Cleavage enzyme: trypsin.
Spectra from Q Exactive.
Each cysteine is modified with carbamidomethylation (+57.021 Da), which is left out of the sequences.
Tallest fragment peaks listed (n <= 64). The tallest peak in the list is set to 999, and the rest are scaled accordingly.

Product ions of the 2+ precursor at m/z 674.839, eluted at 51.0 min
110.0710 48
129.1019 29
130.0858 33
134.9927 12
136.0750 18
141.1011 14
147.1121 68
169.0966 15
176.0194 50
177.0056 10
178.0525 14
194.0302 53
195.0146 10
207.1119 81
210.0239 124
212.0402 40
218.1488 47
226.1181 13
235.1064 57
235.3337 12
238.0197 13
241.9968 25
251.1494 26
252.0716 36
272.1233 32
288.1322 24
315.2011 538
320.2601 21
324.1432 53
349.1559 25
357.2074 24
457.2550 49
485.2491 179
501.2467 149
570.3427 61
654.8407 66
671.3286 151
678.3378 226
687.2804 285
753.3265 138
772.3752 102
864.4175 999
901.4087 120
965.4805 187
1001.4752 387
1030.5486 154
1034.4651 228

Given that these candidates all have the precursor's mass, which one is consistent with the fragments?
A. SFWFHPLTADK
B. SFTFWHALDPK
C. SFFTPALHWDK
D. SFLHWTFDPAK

The answer is D, SFLHWTFDPAK.

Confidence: 99%
Fragment annotation:
ion	m/z
imm(H)	110.0710
y1-H2O	129.1019
y1-NH3	130.0858
internal PA-CO	141.1011
y1	147.1121
internal PA	169.0966
a2	207.1119
y2	218.1488
b2	235.1064
internal LH	251.1494
internal WT	288.1322
y3	315.2011
internal HW	324.1432
a4	457.2550
b4	485.2491
y8^2+	501.2467
b5	671.3286
y6	678.3378
b6	772.3752
y7	864.4175
y8	1001.4752
b8	1034.4651